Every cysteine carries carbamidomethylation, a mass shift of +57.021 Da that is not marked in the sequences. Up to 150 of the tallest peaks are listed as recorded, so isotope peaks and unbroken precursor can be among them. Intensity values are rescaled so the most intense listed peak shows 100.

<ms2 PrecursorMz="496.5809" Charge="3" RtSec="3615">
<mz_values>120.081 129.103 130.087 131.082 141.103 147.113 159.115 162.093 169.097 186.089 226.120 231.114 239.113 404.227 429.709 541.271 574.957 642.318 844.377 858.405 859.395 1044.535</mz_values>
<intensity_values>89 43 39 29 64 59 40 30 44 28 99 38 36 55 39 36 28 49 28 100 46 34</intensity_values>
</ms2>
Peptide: APQFSVSETHWAK (prob. 90%)
Modifications: none
Calculated mass: 1486.7205 Da
Mass error: +0.3 ppm
Intensity explained: 64%
Source protein: Oligopeptide transport ATP-binding protein AmiE (amiE, P0A2U8)
Taxon: Streptococcus pneumoniae
Observed mass: 1486.721 Da
Stretches of unproven order: A1-P2, Q3-V6, S7-H10, W11-A12
Fragment matches: y1 = 147.113; y3 = 404.227; y7 = 858.405; y7²⁺ = 429.709; b2 = 169.097; y1-H2O = 129.103; y1-NH3 = 130.087; a2 = 141.103; internal-PQ = 226.120; internal-TH = 239.113; F immonium = 120.081

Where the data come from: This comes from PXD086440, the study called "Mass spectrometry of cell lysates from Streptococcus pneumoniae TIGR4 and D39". Organisms in this study: Streptococcus pneumoniae TIGR4 and Streptococcus pneumoniae D39. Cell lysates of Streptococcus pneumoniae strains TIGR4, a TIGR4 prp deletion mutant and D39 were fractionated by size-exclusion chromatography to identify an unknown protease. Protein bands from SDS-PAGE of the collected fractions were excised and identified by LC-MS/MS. Conditions of this sample: strain: TIGR4; genotype: wild type; material: cell lysate; extract: size-exclusion fractions 4-5, >10 kDa, SDS-PAGE band. Proteins were digested with trypsin. The instrument in this experiment was Q Exactive HF.